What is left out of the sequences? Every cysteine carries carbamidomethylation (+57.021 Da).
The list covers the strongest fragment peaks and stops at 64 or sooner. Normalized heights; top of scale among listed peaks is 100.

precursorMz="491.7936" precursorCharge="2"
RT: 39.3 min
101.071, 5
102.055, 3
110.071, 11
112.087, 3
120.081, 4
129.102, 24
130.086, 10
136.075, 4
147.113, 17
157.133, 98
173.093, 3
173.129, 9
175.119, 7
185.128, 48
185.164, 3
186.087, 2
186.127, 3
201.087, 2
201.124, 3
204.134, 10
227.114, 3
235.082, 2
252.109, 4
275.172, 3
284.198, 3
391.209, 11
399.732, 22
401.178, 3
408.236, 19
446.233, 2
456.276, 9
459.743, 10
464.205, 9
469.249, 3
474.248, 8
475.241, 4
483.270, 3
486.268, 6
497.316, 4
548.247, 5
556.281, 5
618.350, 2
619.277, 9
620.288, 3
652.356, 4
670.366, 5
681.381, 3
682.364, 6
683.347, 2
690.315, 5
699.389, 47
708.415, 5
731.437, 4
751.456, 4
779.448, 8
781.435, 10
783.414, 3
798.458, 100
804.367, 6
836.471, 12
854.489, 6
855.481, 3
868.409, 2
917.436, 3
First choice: AIVGRPNAGK
Match probability: 0.99
Modified residues: none
Mass error: +0.7 ppm
Matched intensity: 68%
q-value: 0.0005
Stretches of unproven order: G4-R5, P6-N7
Identified fragments: 147.113 -> y1; 204.134 -> y2; 275.172 -> y3; 486.268 -> y5; 699.389 -> y7; 798.458 -> y8; 399.732 -> y8(2+); 456.276 -> y9(2+); 185.128 -> b2; 284.198 -> b3; 497.316 -> b5; 708.415 -> b7; 779.448 -> b8; 836.471 -> b9; 129.102 -> y1-H2O; 130.086 -> y1-NH3; 682.364 -> y7-NH3; 781.435 -> y8-NH3; 157.133 -> a2; 751.456 -> a8; 186.087 -> internal-NA; 112.087 -> imm(R-NH3)

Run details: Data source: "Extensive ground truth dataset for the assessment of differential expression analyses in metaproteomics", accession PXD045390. Digest: trypsin. The instrument in this experiment was Orbitrap Exploris 480; ions were fragmented by HCD.